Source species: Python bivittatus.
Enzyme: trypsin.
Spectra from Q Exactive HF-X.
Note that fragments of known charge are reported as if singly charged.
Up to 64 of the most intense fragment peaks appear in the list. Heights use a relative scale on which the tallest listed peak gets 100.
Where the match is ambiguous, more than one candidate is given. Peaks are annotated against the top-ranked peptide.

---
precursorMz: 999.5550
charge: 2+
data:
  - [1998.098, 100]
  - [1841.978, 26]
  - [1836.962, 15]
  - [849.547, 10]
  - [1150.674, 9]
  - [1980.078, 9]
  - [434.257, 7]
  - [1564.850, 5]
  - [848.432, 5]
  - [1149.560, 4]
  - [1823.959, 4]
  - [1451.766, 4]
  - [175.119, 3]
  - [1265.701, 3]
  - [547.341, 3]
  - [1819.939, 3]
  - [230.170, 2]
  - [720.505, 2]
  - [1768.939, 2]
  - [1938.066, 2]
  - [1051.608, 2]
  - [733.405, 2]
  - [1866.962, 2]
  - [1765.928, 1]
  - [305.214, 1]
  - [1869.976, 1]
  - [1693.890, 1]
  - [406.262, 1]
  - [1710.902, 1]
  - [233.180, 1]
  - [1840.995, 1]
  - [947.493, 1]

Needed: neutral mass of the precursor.
1997.095 Da; that is (m/z − 1.00728) times 2.

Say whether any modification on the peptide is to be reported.
Modified: yes (a TMTpro tag on the N-terminus and a TMTpro tag on K10).

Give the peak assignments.
175.12: y1
720.51: y3
849.55: y4
1051.61: y6
1150.67: y7
1265.70: y8
1451.77: y10
1564.85: y11
434.26: b1
547.34: b2
733.41: b4
848.43: b5
947.49: b6
1149.56: b8
1710.90: b10
1693.89: b10-NH3
406.26: a1
1998.10: parent
305.21: intact tag

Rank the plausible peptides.
[TMTpro]-ELGEDVSDEK[TMTpro]LR
P(correct): 99%
Competing matches: none

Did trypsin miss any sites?
Yes: after K10 (1 in all).

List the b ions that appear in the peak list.
b1, b2, b4, b5, b6, b8 and b10.

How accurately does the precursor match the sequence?
+1.4 ppm, based on a calculated m/z of 999.5536.